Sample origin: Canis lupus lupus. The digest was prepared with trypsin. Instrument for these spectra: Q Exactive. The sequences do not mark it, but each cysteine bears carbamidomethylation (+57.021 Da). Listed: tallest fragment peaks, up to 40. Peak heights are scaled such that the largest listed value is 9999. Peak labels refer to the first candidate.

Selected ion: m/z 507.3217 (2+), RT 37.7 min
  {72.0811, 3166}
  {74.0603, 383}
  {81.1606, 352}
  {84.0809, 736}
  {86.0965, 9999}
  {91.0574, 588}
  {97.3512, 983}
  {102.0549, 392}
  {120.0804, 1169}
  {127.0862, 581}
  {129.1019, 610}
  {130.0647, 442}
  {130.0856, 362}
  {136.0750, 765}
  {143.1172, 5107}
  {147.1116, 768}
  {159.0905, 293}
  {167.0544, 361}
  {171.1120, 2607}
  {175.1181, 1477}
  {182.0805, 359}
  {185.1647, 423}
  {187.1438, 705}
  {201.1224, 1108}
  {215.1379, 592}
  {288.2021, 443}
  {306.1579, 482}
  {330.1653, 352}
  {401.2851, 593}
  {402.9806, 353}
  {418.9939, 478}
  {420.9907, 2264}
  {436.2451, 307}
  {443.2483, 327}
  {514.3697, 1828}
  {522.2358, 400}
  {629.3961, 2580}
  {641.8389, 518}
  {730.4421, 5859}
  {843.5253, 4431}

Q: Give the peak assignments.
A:
mz,ion
175.12,y1
288.20,y2
401.29,y3
514.37,y4
629.40,y5
730.44,y6
843.53,y7
171.11,b2
143.12,a2
187.14,internal IT-CO
215.14,internal IT
330.17,internal ITD
443.25,internal ITDI
72.08,V immonium
74.06,T immonium
86.10,L/I immonium

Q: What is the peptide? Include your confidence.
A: AVITDILLR
Confidence: confident